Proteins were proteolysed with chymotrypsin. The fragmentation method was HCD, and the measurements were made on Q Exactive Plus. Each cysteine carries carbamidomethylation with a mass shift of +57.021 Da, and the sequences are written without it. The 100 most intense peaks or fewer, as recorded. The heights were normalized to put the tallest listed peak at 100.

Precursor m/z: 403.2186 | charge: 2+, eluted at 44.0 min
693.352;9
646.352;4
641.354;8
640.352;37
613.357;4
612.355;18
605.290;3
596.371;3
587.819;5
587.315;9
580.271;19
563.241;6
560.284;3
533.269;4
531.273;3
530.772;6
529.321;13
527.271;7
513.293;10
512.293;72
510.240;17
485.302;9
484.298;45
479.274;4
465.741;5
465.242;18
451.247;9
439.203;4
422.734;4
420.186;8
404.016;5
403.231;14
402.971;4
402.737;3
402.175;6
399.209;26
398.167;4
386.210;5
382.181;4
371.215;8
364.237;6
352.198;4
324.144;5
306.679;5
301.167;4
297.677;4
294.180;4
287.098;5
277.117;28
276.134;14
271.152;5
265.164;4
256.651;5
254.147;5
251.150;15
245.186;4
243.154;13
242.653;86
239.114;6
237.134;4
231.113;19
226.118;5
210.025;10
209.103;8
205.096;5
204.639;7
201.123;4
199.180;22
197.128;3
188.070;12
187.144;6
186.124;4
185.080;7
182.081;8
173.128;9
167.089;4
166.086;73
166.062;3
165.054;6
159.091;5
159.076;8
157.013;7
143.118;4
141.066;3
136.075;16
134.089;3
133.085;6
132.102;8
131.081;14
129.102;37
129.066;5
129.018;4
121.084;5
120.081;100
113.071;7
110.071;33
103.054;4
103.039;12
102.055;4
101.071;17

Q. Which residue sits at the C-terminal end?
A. F = phenylalanine.

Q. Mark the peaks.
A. 166.086 = y1 | 271.152 = b3 | 399.209 = b5 | 512.293 = b6 | 256.651 = b6²⁺ | 640.352 = b7 | 276.134 = y2-H2O | 277.117 = y2-NH3 | 382.181 = b5-NH3 | 371.215 = a5 | 484.298 = a6 | 612.355 = a7 | 101.071 = imm Q | 120.081 = imm F | 121.084 = imm F+i | 167.089 = y1+i | 485.302 = a6+i | 513.293 = b6+i | 613.357 = a7+i | 641.354 = b7+i

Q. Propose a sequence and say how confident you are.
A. GGRGAIQF (fairly high)

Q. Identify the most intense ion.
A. At m/z 120.081 the ion is imm F, which denotes the immonium ion of phenylalanine.

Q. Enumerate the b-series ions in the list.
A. b3, b5, b6 and b7.

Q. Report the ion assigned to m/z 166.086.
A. At m/z 166.086 the ion is y1, which denotes the last residue (F), charge 1+.